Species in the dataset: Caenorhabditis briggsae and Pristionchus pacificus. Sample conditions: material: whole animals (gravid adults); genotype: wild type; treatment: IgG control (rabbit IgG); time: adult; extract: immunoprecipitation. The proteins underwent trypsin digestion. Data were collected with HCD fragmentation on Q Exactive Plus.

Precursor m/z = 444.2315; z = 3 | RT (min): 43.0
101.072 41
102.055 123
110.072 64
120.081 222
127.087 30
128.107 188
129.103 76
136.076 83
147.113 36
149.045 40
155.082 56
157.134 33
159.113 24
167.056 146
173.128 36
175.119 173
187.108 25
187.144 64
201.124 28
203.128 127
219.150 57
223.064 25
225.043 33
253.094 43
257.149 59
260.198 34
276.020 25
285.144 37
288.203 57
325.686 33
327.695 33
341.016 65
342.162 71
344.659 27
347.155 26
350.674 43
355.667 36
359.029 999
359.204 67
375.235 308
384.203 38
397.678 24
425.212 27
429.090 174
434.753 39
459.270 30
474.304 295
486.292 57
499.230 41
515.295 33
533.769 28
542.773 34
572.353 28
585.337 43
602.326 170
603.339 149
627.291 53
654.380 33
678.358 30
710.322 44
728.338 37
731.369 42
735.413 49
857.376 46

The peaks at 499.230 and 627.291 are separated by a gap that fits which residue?
Gap of 128.061 observed, consistent with residue mass 128.059 for glutamine (Q).

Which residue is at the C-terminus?
Arginine (R)

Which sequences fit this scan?
FVHDQTEVSIR
Reliability: 0.99

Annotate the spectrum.
175.119 -> y1; 288.203 -> y2; 375.235 -> y3; 474.304 -> y4; 542.773 -> y9++; 384.203 -> b3; 499.230 -> b4; 627.291 -> b5; 728.338 -> b6; 857.376 -> b7; 585.337 -> y5-H2O; 533.769 -> y9-H2O++; 710.322 -> b6-H2O; 355.667 -> b6-H2O++; 219.150 -> a2; 101.072 -> immonium Q; 102.055 -> immonium E; 110.072 -> immonium H; 120.081 -> immonium F

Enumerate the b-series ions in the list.
b3, b4, b5, b6 and b7.

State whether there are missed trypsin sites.
No.

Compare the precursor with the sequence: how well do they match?
m/z calculated: 444.2298. Resulting error: +3.7 ppm.

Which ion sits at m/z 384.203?
For m/z 384.203, the assignment is b3: the first 3 residues (FVH), charge 1+.